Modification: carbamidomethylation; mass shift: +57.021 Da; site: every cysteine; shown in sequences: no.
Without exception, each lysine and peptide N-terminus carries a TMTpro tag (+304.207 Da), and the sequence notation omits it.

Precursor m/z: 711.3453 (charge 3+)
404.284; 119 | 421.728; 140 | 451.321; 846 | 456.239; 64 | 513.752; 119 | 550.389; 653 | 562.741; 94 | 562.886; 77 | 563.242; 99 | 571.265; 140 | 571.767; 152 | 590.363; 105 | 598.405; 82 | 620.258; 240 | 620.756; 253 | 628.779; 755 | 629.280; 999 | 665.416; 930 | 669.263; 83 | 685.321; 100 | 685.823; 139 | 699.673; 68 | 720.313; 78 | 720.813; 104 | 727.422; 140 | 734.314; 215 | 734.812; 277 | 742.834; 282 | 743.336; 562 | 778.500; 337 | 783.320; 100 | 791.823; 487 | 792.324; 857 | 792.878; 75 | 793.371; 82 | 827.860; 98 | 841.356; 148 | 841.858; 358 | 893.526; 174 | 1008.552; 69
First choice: VWHDS(+79.97)DDDIDVK
How sure: 99%
Modifications: phosphorylation on S5 | Theoretical neutral mass: 2131.0120 Da | Bond coverage: 10 of 11 | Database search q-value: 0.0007 | Species: Plasmodium falciparum
Peak annotations:
404.284; 119 [b1] | 421.728; 140 [b4^2] | 451.321; 846 [y1] | 456.239; 64 [b5-98^2] | 513.752; 119 [b6-98^2] | 550.389; 653 [y2] | 562.741; 94 [b6^2] | 562.886; 77 [n/a] | 563.242; 99 [b6^2 isotope] | 571.265; 140 [b7-98^2] | 571.767; 152 [b7-98^2 isotope] | 590.363; 105 [b2] | 598.405; 82 [n/a] | 620.258; 240 [b7^2] | 620.756; 253 [b7^2 isotope] | 628.779; 755 [b8-98^2] | 629.280; 999 [b8-98^2 isotope] | 665.416; 930 [y3] | 669.263; 83 [n/a] | 685.321; 100 [b9-98^2] | 685.823; 139 [b9-98^2 isotope] | 699.673; 68 [n/a] | 720.313; 78 [n/a] | 720.813; 104 [n/a] | 727.422; 140 [b3] | 734.314; 215 [b9^2] | 734.812; 277 [b9^2 isotope] | 742.834; 282 [b10-98^2] | 743.336; 562 [n/a] | 778.500; 337 [y4] | 783.320; 100 [n/a] | 791.823; 487 [b10^2] | 792.324; 857 [b10^2 isotope] | 792.878; 75 [n/a] | 793.371; 82 [n/a] | 827.860; 98 [n/a] | 841.356; 148 [b11^2] | 841.858; 358 [n/a] | 893.526; 174 [y5] | 1008.552; 69 [y6]

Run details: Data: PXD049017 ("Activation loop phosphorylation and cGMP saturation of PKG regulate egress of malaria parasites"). Sample source (organism): Plasmodium falciparum 3D7. The study examines how stimulation loop phosphorylation (T695) and cGMP binding regulate the Plasmodium falciparum cGMP-dependent protein kinase PKG during egress. Schizonts from a PKG-GFP control line and rapamycin-treated T695A and T695E mutant lines were synchronised with compound 2, released for 15 minutes, and profiled by TMTpro 18-plex phosphoproteomics. All conditions are mixed in each run. Saponin-lysed schizonts, urea extraction, LysC/trypsin digestion, TMTpro 18-plex labelling, SMOAC (TiO2 and Fe-NTA) phosphopeptide enrichment, high-pH reversed-phase fractionation; nanoLC on 50 cm EASY-Spray column, Orbitrap DDA with HCD MS2 and SPS MS3. The sample: strain: 3D7; material: schizonts; treatment: compound 2 for 2 h then washout for 15 min; extract: phosphopeptides (SMOAC TiO2 and Fe-NTA), high pH reversed-phase fraction; tmt mix: PKG-GFP control, pkg T695A and pkg T695E lines (rapamycin treated), 3 biological x 2 technical replicates; fraction: 4. Proteins were proteolysed with trypsin. Setup: Orbitrap Eclipse, CID.